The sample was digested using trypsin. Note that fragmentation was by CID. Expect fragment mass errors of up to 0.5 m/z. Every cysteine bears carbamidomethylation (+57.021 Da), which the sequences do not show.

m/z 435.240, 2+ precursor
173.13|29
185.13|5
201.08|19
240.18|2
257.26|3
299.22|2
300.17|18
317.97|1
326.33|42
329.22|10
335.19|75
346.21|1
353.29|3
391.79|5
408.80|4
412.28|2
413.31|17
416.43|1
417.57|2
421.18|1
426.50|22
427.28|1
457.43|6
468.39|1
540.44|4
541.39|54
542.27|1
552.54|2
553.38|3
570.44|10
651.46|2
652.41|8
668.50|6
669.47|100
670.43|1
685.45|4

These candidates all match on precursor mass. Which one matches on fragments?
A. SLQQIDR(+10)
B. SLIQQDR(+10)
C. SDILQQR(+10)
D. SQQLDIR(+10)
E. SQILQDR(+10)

Chosen: A (SLQQIDR(+10)).

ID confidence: 99%
Peak annotations:
- y1, 185.13
- y2, 300.17
- y3, 413.31
- y4, 541.39
- y5, 669.47
- y5++, 335.19
- y6++, 391.79
- b2, 201.08
- b3, 329.22
- b4, 457.43
- b5, 570.44
- b6, 685.45
- y5-H2O, 651.46
- y5-NH3, 652.41
- y5-H2O++, 326.33
- b5-NH3, 553.38
- b6-NH3, 668.50
- a2, 173.13
- precursor-H2O++, 426.50
- y4 13C, 542.27
- y5 13C, 670.43